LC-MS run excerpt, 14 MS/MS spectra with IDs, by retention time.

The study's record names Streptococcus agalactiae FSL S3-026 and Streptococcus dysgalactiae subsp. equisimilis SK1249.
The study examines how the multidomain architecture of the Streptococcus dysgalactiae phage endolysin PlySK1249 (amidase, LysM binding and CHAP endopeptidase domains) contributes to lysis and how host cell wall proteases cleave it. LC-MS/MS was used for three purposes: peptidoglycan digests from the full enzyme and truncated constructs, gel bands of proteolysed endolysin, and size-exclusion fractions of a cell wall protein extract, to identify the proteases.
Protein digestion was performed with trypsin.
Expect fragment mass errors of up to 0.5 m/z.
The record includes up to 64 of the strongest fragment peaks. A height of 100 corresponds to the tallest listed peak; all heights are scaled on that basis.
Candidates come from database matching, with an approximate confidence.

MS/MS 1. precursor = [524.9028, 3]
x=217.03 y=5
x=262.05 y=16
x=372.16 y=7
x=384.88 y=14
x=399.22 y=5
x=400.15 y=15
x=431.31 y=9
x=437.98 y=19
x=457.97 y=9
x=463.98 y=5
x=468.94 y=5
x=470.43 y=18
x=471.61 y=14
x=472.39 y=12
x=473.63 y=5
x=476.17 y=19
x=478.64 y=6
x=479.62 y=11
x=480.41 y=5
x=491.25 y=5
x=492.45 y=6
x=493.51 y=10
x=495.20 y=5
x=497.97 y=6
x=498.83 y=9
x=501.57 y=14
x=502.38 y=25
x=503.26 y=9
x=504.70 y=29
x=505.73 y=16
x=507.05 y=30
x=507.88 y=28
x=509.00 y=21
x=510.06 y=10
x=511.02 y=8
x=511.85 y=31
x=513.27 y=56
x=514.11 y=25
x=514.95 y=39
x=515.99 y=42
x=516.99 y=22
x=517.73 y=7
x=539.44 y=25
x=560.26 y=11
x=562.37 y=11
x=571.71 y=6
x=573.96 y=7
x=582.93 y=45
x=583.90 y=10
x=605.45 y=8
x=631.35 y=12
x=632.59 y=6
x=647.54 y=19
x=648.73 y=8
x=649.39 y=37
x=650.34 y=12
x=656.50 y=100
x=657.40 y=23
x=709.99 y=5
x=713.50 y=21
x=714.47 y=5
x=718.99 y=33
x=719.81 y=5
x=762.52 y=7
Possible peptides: {"FNFSHGDHAEQGAR": "99%"}
Elemental formula: C67H93N23O22
Precursor mass error: +0.0 ppm
Neutral mass: 1571.687 Da
Annotation: 431.31 = y4; 560.26 = y5; 631.35 = y6; 384.88 = y7++; 539.44 = y10++; 582.93 = y11++; 656.50 = y12++; 713.50 = y13++; 476.17 = y13+++; 262.05 = b2; 507.05 = b9++; 571.71 = b10++

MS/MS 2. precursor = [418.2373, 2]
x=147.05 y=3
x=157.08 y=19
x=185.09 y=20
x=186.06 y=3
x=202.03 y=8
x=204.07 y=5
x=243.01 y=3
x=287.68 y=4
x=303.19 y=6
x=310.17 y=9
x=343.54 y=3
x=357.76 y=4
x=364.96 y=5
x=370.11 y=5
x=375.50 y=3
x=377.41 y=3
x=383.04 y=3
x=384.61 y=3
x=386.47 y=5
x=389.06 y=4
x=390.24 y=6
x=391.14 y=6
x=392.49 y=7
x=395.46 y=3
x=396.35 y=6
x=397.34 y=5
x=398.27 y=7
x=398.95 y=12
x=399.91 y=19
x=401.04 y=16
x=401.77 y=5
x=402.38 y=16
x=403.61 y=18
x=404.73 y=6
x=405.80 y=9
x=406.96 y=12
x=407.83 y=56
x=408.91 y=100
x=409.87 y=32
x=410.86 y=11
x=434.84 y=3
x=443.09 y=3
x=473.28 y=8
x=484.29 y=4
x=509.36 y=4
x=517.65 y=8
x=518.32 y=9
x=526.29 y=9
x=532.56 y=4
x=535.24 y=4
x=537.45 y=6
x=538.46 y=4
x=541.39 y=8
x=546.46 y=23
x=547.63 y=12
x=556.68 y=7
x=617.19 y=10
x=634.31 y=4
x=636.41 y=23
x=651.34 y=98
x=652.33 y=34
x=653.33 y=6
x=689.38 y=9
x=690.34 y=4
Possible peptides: {"AINQVYK": "99%"}
Elemental formula: C38H62N10O11
Precursor mass error: +0.1 ppm
Neutral mass: 834.460 Da
Annotation: 147.05 = y1; 310.17 = y2; 651.34 = y5; 185.09 = b2; 526.29 = b5; 689.38 = b6; 634.31 = y5-NH3; 509.36 = b5-NH3; 157.08 = a2; 408.91 = p-H2O++; 652.33 = y5 13C; 690.34 = b6 13C

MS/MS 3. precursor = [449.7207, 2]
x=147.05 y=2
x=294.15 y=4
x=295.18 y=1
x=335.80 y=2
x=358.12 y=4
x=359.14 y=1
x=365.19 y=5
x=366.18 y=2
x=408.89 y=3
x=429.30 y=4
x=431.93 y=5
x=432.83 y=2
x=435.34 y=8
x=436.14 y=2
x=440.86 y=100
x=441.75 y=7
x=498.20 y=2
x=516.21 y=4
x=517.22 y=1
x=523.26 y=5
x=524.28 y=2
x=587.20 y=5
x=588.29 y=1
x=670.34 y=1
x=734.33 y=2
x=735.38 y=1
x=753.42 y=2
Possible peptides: {"EVM[Oxidation]SAAFK": "99%"}
Elemental formula: C39H63N9O13S
Precursor mass error: +0.3 ppm
Neutral mass: 897.427 Da
Annotation: 147.05 = y1; 294.15 = y2; 365.19 = y3; 523.26 = y5; 335.80 = y6++; 358.12 = b3-H2O; 516.21 = b5-H2O; 587.20 = b6-H2O; 734.33 = b7-H2O; 440.86 = p-H2O++; 359.14 = b3-H2O 13C; 366.18 = y3 13C; 517.22 = b5-H2O 13C; 524.28 = y5 13C; 588.29 = b6-H2O 13C; 735.38 = b7-H2O 13C

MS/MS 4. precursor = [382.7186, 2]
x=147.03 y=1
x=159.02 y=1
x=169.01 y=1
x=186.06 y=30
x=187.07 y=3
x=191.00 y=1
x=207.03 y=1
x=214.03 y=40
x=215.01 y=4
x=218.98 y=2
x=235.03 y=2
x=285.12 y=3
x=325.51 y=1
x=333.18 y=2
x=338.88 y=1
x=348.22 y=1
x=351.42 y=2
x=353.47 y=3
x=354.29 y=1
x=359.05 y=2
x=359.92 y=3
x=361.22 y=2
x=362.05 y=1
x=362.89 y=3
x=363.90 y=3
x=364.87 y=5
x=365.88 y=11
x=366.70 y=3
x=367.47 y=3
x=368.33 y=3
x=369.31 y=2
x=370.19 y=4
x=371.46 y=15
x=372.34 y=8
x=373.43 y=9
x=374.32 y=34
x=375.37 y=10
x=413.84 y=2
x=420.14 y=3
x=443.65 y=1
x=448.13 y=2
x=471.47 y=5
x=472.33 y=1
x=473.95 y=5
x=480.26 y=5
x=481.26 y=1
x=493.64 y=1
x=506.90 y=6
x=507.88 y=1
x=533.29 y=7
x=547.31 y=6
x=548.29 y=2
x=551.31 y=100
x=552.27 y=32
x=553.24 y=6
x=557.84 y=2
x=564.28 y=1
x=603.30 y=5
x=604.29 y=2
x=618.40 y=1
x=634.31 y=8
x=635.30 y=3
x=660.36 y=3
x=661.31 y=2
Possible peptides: {"NVAYAVK": "90%"}
Elemental formula: C35H57N9O10
Precursor mass error: -0.3 ppm
Neutral mass: 763.423 Da
Annotation: 480.26 = y4; 551.31 = y5; 214.03 = b2; 285.12 = b3; 186.06 = a2; 373.43 = p-H2O++; 481.26 = y4 13C; 552.27 = y5 13C

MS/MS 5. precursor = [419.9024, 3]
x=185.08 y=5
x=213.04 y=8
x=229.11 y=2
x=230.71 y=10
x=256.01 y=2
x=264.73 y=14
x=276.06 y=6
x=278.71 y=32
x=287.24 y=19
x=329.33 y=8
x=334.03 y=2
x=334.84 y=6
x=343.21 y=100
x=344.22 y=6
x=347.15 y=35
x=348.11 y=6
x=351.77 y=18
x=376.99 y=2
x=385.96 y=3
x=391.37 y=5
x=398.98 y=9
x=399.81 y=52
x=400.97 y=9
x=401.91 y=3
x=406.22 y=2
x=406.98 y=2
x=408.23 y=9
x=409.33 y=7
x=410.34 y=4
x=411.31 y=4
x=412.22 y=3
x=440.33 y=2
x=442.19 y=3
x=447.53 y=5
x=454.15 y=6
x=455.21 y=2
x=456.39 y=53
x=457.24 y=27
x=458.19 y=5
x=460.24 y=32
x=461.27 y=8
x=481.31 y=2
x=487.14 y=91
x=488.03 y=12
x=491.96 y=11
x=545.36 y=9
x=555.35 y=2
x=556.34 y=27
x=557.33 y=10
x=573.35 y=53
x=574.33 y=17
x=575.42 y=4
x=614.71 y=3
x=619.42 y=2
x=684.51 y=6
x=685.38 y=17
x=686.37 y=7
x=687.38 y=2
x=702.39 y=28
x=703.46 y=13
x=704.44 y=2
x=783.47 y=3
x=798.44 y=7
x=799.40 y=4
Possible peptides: {"KAEQVELIAEK": "90%"}
Elemental formula: C55H96N14O19
Precursor mass error: -9.7 ppm
Neutral mass: 1256.685 Da
Annotation: 276.06 = y2; 347.15 = y3; 460.24 = y4; 230.71 = y4++; 573.35 = y5; 287.24 = y5++; 702.39 = y6; 351.77 = y6++; 229.11 = b4++; 278.71 = b5++; 685.38 = b6; 343.21 = b6++; 798.44 = b7; 399.81 = b7++; 456.39 = b8++; 491.96 = b9++; 555.35 = y5-H2O; 783.47 = y7-H2O; 556.34 = b5 or b10++; 461.27 = y4 13C; 574.33 = y5 13C; 686.37 = b6 13C; 703.46 = y6 13C; 799.40 = b7 13C

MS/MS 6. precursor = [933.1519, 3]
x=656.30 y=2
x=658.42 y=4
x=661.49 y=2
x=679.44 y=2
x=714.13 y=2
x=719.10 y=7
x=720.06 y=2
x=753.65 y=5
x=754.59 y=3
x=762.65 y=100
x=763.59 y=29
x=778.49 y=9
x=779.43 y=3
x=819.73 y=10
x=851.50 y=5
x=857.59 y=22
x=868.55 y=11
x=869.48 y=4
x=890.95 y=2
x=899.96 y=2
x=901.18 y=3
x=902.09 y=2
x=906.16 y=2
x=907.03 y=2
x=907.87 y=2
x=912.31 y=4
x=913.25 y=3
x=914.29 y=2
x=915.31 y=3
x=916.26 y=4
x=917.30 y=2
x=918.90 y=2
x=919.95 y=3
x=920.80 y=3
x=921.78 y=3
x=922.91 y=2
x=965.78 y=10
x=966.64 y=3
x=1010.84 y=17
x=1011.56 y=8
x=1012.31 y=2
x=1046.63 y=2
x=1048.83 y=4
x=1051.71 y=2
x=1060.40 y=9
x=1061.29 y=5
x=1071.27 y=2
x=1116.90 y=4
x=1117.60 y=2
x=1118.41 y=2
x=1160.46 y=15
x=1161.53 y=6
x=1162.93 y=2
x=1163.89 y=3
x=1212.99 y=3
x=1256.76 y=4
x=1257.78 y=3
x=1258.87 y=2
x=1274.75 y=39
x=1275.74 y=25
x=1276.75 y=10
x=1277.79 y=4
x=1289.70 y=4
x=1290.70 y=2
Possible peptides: {"IDLHSIVPVGKDPHEYEPLPADVEK": "90%"}
Elemental formula: C127H197N31O40
Precursor mass error: +0.2 ppm
Neutral mass: 2796.434 Da
Annotation: 658.42 = y6; 868.55 = y8; 1289.70 = y11; 762.65 = y13++; 1010.84 = y18++; 1060.40 = y19++; 679.44 = b6; 778.49 = b7; 1274.75 = b12; 901.18 = b16++; 965.78 = b17++; 1256.76 = b12-H2O; 819.73 = b15++ or y22+++; 857.59 = b8-H2O or y23+++; 1160.46 = y21++ or y10; 779.43 = b7 13C; 869.48 = y8 13C; 1275.74 = b12 13C; 1290.70 = y11 13C

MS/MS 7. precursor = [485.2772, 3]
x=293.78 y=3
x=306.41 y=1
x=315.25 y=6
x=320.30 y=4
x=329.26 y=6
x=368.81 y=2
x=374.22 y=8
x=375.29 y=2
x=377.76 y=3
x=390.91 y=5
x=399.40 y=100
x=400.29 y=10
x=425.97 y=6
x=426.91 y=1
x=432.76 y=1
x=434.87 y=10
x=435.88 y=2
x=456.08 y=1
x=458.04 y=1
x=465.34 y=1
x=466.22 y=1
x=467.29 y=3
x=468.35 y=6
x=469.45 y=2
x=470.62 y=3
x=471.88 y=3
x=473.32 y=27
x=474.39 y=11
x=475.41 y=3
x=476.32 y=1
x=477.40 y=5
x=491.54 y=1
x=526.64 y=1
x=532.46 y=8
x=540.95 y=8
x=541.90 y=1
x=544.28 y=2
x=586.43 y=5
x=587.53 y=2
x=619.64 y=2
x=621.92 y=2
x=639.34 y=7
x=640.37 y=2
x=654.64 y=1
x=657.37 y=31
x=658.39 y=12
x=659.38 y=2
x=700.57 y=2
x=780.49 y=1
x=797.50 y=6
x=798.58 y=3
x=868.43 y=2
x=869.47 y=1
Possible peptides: {"ASHFTIPNIVLNK": "99%"}
Elemental formula: C67H108N18O18
Precursor mass error: +0.6 ppm
Neutral mass: 1452.810 Da
Annotation: 374.22 = y3; 473.32 = y4; 586.43 = y5; 293.78 = y5++; 797.50 = y7; 399.40 = y7++; 657.37 = b6; 329.26 = b6++; 377.76 = b7++; 868.43 = b8; 434.87 = b8++; 540.95 = b10++; 375.29 = y3 13C; 474.39 = y4 13C; 587.53 = y5 13C; 658.39 = b6 13C; 798.58 = y7 13C; 869.47 = b8 13C

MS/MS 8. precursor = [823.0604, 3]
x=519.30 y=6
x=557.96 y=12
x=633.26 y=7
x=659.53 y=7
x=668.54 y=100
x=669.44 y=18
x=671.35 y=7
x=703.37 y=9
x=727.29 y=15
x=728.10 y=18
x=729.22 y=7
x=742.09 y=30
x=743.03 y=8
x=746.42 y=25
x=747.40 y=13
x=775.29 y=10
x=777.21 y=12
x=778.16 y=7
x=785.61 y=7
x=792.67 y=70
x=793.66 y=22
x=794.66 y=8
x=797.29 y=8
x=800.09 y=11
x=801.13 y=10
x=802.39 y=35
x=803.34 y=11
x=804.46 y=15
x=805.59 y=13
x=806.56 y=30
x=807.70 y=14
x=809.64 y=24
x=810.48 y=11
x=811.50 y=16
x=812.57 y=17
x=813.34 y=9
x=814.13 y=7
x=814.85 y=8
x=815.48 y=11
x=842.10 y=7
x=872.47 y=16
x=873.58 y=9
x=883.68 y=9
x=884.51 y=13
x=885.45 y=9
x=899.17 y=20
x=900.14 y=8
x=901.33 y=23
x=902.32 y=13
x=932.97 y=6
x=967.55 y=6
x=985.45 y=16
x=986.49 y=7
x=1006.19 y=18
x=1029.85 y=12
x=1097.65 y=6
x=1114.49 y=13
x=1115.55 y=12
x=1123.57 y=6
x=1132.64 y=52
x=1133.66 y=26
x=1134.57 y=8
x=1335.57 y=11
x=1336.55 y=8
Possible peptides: {"AGQTVDVNVTFPEDYQAEDLAGK": "90%"}
Elemental formula: C107H163N27O40
Precursor mass error: +1.7 ppm
Neutral mass: 2466.159 Da
Annotation: 703.37 = y7; 1335.57 = y12; 668.54 = y12++; 742.09 = y13++; 792.67 = y14++; 842.10 = y15++; 899.17 = y16++; 1006.19 = y18++; 671.35 = b7; 785.61 = b8; 884.51 = b9; 985.45 = b10; 659.53 = y12-H2O++; 967.55 = b10-H2O; 557.96 = b11-H2O++; 1123.57 = b21-H2O++; 1132.64 = b11 or b21++; 885.45 = b9 13C; 986.49 = b10 13C; 1336.55 = y12 13C

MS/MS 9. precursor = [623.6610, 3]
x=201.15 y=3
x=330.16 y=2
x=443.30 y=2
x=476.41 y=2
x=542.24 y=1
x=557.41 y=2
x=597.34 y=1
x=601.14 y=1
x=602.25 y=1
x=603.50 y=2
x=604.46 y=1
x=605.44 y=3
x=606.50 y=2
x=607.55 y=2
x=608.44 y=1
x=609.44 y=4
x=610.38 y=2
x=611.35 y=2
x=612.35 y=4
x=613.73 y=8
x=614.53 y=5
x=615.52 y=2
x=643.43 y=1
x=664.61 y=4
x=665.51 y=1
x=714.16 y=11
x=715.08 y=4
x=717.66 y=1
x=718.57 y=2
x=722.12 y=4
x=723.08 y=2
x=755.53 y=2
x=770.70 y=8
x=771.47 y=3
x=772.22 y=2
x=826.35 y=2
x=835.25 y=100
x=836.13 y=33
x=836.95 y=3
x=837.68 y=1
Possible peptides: {"TVEIVTFQGDFEDLKK": "90%"}
Elemental formula: C85H133N19O28
Precursor mass error: +2.4 ppm
Neutral mass: 1867.961 Da
Annotation: 613.73 = y10++; 664.61 = y11++; 714.16 = y12++; 770.70 = y13++; 835.25 = y14++; 201.15 = b2; 443.30 = b4

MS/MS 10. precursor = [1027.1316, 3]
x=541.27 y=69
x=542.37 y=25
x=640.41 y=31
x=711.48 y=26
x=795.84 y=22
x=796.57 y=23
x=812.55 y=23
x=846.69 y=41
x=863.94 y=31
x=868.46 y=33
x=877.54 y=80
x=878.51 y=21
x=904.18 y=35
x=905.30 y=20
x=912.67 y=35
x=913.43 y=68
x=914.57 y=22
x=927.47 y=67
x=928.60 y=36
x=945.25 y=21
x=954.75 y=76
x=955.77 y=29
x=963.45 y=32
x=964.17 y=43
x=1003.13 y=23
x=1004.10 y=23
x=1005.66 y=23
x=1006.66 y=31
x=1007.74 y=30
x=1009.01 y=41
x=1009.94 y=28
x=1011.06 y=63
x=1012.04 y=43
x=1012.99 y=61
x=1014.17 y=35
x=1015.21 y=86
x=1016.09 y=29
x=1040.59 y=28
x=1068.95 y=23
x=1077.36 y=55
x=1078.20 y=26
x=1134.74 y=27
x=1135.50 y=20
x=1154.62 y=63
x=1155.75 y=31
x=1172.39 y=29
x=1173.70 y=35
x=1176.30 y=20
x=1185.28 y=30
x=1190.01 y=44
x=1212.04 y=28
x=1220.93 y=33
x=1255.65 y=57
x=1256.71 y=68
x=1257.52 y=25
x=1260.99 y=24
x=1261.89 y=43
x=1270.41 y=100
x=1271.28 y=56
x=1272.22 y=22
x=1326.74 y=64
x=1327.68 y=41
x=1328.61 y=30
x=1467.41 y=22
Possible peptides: {"KGAGFDYFQSASESDYATNLDTAVSSGYK": "99%"}
Elemental formula: C135H195N33O50
Precursor mass error: -0.0 ppm
Neutral mass: 3078.373 Da
Annotation: 541.27 = y5; 640.41 = y6; 711.48 = y7; 812.55 = y8; 927.47 = y9; 1040.59 = y10; 1154.62 = y11; 1255.65 = y12; 1326.74 = y13; 846.69 = y16++; 954.75 = y18++; 795.84 = b15++; 877.54 = b16++; 963.45 = b18++; 1077.36 = b20++; 1134.74 = b21++; 1185.28 = b22++; 1220.93 = b23++; 1270.41 = b24++; 868.46 = b8-H2O or b16-H2O++; 1467.41 = b28++ or y28-H2O++; 542.37 = y5 13C; 928.60 = y9 13C; 1155.75 = y11 13C; 1327.68 = y13 13C

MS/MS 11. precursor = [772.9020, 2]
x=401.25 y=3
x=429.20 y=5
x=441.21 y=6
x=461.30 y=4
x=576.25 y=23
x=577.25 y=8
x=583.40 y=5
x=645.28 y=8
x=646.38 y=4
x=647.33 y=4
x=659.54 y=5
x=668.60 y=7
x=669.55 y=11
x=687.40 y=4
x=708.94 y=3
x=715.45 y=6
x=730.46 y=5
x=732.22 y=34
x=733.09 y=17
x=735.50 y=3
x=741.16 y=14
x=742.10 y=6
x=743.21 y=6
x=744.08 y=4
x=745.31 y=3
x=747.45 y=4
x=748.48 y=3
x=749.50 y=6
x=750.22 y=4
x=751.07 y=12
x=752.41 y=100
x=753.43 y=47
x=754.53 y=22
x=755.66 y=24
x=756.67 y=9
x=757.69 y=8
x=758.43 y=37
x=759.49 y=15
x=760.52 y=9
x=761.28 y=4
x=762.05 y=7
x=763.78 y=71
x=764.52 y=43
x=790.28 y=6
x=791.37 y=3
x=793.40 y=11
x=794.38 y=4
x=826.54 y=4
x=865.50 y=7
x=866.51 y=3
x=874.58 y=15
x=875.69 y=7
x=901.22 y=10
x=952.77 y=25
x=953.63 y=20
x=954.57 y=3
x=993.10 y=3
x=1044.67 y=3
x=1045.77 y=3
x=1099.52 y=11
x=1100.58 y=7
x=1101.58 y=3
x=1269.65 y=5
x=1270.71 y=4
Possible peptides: {"QFGIM[Oxidation]SIPTLM[Oxidation]FK": "99%"}
Elemental formula: C71H113N15O19S2
Precursor mass error: +7.5 ppm
Neutral mass: 1543.789 Da
Annotation: 441.21 = y3; 752.41 = y6; 865.50 = y7; 952.77 = y8; 1099.52 = y9; 1269.65 = y11; 708.94 = y12++; 793.40 = b7; 429.20 = b4-NH3; 576.25 = b5-NH3; 763.78 = p-H2O++; 577.25 = b5-NH3 13C; 753.43 = y6 13C; 794.38 = b7 13C; 866.51 = y7 13C; 1100.58 = y9 13C; 1270.71 = y11 13C

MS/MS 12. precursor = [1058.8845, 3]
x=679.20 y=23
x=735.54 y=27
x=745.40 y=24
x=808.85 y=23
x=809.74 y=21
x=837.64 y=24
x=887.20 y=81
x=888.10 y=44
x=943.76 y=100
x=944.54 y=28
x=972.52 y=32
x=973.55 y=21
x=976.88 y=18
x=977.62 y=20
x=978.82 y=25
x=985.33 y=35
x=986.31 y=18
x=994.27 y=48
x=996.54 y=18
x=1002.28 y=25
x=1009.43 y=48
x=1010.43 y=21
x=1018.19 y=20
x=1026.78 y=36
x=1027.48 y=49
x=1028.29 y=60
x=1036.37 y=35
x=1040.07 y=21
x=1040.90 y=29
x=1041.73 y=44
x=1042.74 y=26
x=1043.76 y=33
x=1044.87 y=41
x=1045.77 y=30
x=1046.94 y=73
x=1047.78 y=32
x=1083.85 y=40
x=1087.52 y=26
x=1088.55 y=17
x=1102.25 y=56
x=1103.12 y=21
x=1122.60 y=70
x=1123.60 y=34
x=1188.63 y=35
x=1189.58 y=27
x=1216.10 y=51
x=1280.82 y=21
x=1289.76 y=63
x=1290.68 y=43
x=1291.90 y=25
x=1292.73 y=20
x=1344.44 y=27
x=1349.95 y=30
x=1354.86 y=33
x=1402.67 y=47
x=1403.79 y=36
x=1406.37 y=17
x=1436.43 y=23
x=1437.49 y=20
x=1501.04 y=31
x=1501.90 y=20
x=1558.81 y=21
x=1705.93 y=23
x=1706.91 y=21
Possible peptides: {"GIGHLNSQSDIPHIFGVLTTDNIEQAIER": "99%"}
Elemental formula: C138H220N40O46
Precursor mass error: +6.7 ppm
Neutral mass: 3173.632 Da
Annotation: 745.40 = y6; 972.52 = y8; 1087.52 = y9; 1188.63 = y10; 1289.76 = y11; 1402.67 = y12; 1558.81 = y14; 1705.93 = y15; 978.82 = y17++; 1027.48 = y18++; 1083.85 = y19++; 1002.28 = y27+++; 1040.07 = y28+++; 1009.43 = b10; 1122.60 = b11; 735.54 = b14++; 808.85 = b15++; 837.64 = b16++; 887.20 = b17++; 943.76 = b18++; 994.27 = b19++; 1044.87 = b20++; 1102.25 = b21++; 1216.10 = b23++; 1344.44 = b25++; 1436.43 = b27++; 1501.04 = b28++; 1018.19 = y18-H2O++; 973.55 = y8 13C; 1010.43 = b10 13C; 1088.55 = y9 13C; 1123.60 = b11 13C; 1189.58 = y10 13C; 1290.68 = y11 13C; 1403.79 = y12 13C; 1706.91 = y15 13C

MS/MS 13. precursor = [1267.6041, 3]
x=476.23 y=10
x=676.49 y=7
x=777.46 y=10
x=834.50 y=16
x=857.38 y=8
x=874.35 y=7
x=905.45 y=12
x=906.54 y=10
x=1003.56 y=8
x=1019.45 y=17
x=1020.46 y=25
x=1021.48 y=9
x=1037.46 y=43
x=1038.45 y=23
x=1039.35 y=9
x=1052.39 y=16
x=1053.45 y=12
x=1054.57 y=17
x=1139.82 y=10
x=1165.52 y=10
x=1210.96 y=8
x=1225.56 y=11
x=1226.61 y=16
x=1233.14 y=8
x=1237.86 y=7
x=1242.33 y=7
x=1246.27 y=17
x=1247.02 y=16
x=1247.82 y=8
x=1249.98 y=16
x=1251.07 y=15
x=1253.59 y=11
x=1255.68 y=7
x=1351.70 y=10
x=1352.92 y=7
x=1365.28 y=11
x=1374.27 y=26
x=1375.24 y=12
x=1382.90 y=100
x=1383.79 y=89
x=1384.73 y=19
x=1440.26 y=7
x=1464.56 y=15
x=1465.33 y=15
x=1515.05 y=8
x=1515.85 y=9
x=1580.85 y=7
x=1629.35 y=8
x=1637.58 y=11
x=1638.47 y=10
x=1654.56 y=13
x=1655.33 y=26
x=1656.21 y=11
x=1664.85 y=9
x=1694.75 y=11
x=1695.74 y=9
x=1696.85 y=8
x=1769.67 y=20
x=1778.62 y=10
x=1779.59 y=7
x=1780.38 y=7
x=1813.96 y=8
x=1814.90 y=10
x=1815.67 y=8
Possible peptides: {"AGWNVNMTYPGFDAAVNAVQSGQADALM[Oxidation]AGTTVTEAR": "90%"}
Elemental formula: C162H250N46O56S2
Precursor mass error: +8.8 ppm
Neutral mass: 3799.790 Da
Annotation: 476.23 = y4; 777.46 = y7; 834.50 = y8; 905.45 = y9; 1052.39 = y10; 1165.52 = y11; 1351.70 = y13; 1382.90 = y28++; 1464.56 = y29++; 1515.05 = y30++; 1637.58 = y32++; 874.35 = b8; 1037.46 = b9; 1225.56 = b24++; 1778.62 = b35++; 1813.96 = b36++; 857.38 = b8-NH3; 1019.45 = b9-H2O; 1020.46 = b9-NH3; 1694.75 = y17 or b16; 1021.48 = b9-NH3 13C; 1038.45 = b9 13C; 1053.45 = y10 13C

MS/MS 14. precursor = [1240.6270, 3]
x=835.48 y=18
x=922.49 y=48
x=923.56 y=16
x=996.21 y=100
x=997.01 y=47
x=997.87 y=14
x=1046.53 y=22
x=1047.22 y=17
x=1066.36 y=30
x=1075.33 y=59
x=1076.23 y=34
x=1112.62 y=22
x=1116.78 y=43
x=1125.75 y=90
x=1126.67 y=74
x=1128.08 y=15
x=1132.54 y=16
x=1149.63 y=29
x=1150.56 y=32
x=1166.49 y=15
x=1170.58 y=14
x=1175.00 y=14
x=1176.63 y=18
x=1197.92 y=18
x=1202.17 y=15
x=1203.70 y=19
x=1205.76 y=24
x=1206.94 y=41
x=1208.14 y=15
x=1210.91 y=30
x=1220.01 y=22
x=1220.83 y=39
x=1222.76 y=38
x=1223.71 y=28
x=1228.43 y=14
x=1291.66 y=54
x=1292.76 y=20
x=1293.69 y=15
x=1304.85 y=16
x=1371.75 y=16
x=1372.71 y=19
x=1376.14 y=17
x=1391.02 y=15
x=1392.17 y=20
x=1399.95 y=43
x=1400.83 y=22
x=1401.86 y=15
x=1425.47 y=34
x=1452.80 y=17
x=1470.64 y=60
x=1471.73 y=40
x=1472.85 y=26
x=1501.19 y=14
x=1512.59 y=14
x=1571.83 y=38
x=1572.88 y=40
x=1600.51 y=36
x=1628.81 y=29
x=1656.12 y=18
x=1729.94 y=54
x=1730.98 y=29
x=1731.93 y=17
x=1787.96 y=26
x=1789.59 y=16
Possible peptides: {"SLTPEQQSQITSAVTGTPTSAETIAANISSNIENMK": "90%"}
Elemental formula: C154H259N43O61S
Precursor mass error: +10.3 ppm
Neutral mass: 3718.859 Da
Annotation: 835.48 = y7; 922.49 = y8; 1149.63 = y10; 1220.83 = y11; 1291.66 = y12; 996.21 = y19++; 1046.53 = y20++; 1075.33 = y21++; 1125.75 = y22++; 1175.00 = y23++; 1210.91 = y24++; 1304.85 = y26++; 1425.47 = y28++; 1112.62 = b10; 1371.75 = b13; 1571.83 = b15; 1628.81 = b16; 1729.94 = b17; 1399.95 = b28++; 1600.51 = b32++; 1132.54 = y10-NH3; 1452.80 = b14-H2O; 1656.12 = b33-H2O++; 923.56 = y8 13C; 1292.76 = y12 13C; 1572.88 = b15 13C; 1730.98 = b17 13C